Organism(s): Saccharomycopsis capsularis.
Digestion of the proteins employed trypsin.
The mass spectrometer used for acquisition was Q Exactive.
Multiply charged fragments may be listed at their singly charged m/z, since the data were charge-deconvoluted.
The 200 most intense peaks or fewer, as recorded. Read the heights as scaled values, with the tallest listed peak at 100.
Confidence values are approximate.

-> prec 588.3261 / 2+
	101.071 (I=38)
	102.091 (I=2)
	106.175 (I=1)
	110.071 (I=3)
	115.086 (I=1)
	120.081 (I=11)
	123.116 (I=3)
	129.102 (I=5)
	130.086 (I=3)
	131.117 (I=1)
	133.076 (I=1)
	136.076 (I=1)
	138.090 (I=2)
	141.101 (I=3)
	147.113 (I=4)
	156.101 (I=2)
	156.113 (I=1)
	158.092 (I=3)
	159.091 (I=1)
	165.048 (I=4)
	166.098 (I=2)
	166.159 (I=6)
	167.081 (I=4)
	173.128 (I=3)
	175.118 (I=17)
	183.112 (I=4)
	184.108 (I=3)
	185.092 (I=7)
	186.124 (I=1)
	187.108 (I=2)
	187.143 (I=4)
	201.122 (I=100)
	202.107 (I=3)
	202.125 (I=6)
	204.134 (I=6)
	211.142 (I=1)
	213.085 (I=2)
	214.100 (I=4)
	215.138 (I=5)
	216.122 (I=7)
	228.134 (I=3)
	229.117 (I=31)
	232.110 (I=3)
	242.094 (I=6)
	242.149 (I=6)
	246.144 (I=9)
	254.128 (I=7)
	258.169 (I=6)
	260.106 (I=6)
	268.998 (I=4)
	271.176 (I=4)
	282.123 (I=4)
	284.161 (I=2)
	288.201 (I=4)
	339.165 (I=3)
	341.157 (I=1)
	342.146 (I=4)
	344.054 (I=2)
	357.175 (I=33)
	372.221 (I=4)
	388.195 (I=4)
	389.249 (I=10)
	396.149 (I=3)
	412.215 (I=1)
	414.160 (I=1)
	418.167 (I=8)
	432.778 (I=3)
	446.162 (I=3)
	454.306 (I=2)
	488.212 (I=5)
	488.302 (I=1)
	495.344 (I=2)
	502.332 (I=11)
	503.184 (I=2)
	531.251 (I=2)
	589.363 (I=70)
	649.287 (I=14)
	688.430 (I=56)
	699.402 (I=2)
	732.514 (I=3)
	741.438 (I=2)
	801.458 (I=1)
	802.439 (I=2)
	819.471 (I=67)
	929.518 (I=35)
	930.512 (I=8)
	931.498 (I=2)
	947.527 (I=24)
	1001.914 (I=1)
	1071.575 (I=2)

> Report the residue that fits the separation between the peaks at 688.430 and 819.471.
The distance between the peaks is 131.041, which fits the residue mass of methionine (M), 131.040.

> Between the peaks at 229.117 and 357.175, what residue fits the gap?
Taking the difference yields 128.058, in agreement with glutamine (Q), residue mass 128.059.

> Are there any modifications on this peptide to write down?
None.

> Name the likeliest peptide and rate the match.
DLQMVSLTLR, probability 99%

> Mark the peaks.
a2 = 201.122; y7 = 819.471; y6 = 688.430; immonium Q = 101.071; y8-H2O = 929.518; b3 = 357.175; b2 = 229.117; y8 = 947.527; y1 = 175.118; y4 = 502.332; y3 = 389.249; a2 isotope = 202.125; QM internal = 260.106; LQ internal = 242.149; b4 = 488.212; LT internal = 215.138; y2 = 288.201; LT-CO internal = 187.143; y2-NH3 = 271.176; y3-NH3 = 372.221; b3-H2O = 339.165; QM-CO internal = 232.110; y1-NH3 = 158.092; y7-NH3 = 802.439; VS internal = 187.108; y7-H2O = 801.458

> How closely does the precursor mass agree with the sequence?
The m/z calculates to 588.3263, so the error is -0.3 ppm.

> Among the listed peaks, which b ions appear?
b2, b3 and b4.

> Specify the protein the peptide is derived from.
Prohibitin (DASC09_041510, A0AAV5QQI2, Saccharomycopsis crataegensis), residues 83 to 92.

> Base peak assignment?
m/z 201.122, ion a2, the first 2 residues (DL), charge 1+, minus CO.